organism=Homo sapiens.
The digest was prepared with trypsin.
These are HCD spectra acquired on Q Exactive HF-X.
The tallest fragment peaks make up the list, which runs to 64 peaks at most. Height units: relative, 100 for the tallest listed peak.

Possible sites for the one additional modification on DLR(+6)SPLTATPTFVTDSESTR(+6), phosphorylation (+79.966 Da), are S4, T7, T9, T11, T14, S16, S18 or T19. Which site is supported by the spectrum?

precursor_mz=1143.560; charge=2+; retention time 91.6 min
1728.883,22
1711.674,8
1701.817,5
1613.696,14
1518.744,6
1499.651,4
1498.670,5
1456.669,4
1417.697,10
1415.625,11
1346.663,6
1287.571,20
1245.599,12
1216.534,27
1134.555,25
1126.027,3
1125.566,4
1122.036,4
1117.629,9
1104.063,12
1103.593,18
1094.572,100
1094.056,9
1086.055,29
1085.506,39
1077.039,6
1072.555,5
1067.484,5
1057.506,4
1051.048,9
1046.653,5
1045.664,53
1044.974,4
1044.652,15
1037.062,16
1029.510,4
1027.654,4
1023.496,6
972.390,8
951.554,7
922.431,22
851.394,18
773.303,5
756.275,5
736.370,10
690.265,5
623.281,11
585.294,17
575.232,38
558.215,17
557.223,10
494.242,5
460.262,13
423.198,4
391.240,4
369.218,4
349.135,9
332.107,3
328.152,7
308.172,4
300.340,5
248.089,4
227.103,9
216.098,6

Assigned site S4: DLR(+6)S(ph)PLTATPTFVTDSESTR(+6). Modification at S4 explains y14 at 1518.744 and y16 at 1728.883; modification at T7 does not. Judged by y12 at 1346.663, y13 at 1417.697 and y16 at 1728.883, the fit is to S4 and not to T9. The assignment to S4 agrees with y11 at 1245.599, y13 at 1417.697 and y16 at 1728.883, while the assignment to T11 does not.

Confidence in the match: 0.99
Ion assignments: 369.218 is y3, 585.294 is y5, 1245.599 is y11, 1346.663 is y12, 1417.697 is y13, 1518.744 is y14, 1728.883 is y16, 1029.510 is y18 2+, 1086.055 is y19 2+, 391.240 is b3, 1701.817 is b15, 1037.062 is y19-H3PO4 2+, 1077.039 is y19-H2O 2+, 460.262 is b4-H3PO4, 1023.496 is b9-H2O, 1044.974 is b19-NH3 2+, 1094.572 is prec-H3PO4 2+, 1134.555 is prec-H2O 2+